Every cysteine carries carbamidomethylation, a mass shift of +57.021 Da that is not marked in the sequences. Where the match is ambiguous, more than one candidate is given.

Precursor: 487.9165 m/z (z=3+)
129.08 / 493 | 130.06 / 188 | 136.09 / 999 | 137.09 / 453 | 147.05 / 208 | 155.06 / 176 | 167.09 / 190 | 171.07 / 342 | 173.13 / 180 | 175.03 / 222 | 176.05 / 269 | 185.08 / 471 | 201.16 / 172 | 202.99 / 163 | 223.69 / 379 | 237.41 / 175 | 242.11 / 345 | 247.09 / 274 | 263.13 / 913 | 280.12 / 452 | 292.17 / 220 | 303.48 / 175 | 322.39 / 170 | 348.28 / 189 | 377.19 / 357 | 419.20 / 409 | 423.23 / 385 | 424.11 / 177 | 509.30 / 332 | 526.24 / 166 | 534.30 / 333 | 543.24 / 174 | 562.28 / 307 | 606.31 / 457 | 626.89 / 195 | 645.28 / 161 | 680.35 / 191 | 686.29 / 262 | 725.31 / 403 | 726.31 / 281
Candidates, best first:
  LR[Label:13C(6)15N(4)]PPPDNQDAYR[Label:13C(6)15N(4)] (prob. 99%)
Calculated monoisotopic mass: 1460.7275 Da; Precursor mass error: +0.1 ppm; Explained intensity: 40%; Bonds covered: 7 of 11; Protein: Transcription initiation factor TFIID subunit 6 (TAF6, P49848); Location: 438-449; Organism: Homo sapiens; Precursor neutral mass: 1460.728 Da
Ions assigned:
129.08 / 493 unknown | 130.06 / 188 unknown | 136.09 / 999 imm Y | 137.09 / 453 unknown | 147.05 / 208 unknown | 155.06 / 176 unknown | 167.09 / 190 y1-H2O | 171.07 / 342 unknown | 173.13 / 180 unknown | 175.03 / 222 unknown | 176.05 / 269 unknown | 185.08 / 471 y1 | 201.16 / 172 unknown | 202.99 / 163 unknown | 223.69 / 379 unknown | 237.41 / 175 unknown | 242.11 / 345 unknown | 247.09 / 274 unknown | 263.13 / 913 b2-NH3 | 280.12 / 452 b2 | 292.17 / 220 unknown | 303.48 / 175 unknown | 322.39 / 170 unknown | 348.28 / 189 y2 | 377.19 / 357 b3 | 419.20 / 409 y3 | 423.23 / 385 unknown | 424.11 / 177 unknown | 509.30 / 332 unknown | 526.24 / 166 unknown | 534.30 / 333 y4 | 543.24 / 174 y9^2 | 562.28 / 307 unknown | 606.31 / 457 unknown | 626.89 / 195 unknown | 645.28 / 161 y5-NH3 | 680.35 / 191 unknown | 686.29 / 262 b6 | 725.31 / 403 unknown | 726.31 / 281 unknown

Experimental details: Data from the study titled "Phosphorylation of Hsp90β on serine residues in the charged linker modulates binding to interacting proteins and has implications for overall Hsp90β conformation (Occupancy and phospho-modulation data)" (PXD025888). Sample origin: Homo sapiens. For these measurements the instrument was Orbitrap Fusion. Fragment masses are of low resolution, good to about 0.5 m/z.